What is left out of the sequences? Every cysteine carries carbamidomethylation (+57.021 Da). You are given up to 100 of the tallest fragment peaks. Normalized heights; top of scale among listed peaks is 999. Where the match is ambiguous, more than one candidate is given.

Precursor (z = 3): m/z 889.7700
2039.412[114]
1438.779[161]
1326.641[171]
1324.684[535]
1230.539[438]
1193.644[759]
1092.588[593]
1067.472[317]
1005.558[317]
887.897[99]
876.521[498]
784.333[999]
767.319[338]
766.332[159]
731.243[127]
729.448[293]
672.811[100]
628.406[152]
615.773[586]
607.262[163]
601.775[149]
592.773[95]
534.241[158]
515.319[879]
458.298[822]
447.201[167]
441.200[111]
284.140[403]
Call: QGTHCTVPWYIMTSEFTLGPTIK (prob. 99%)
PTMs: only the fixed ones
Formula: C121H183N29O35S2
Intensity explained: 79%
Bond coverage: 12 of 22
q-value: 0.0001
Protein match: UDP-N-acetylhexosamine pyrophosphorylase-like protein 1 (Uap1l1, Q3TW96)
Protein's organism: Mus musculus
Precursor neutral mass: 2666.288 Da
Assignments:
515.319 → y5
458.298 → y4
1193.644 → y11
1092.588 → y10
615.773 → b10++
1324.684 → y12
876.521 → y8
1230.539 → b10
284.140 → internal PW
767.319 → b7-NH3
1005.558 → y9
1067.472 → b9
729.448 → y7
447.201 → internal PWY
607.262 → b10-NH3++
766.332 → b7-H2O
534.241 → b9++
628.406 → y6
441.200 → b8++

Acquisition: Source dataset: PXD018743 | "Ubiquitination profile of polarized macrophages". Species: Mus musculus. Urea lysis, DTT reduction, iodoacetamide alkylation, trypsin digestion, C18 desalting, K-ε-GG antibody enrichment (PTMScan); nanoLC on 30 cm C18 column, Q Exactive Plus data-dependent top 10, positive mode. Sample conditions: material: macrophages; treatment: interleukin-4; extract: K-ε-GG ubiquitin remnant peptide enrichment. The protein sample was treated with trypsin for digestion. The fragmentation method was HCD.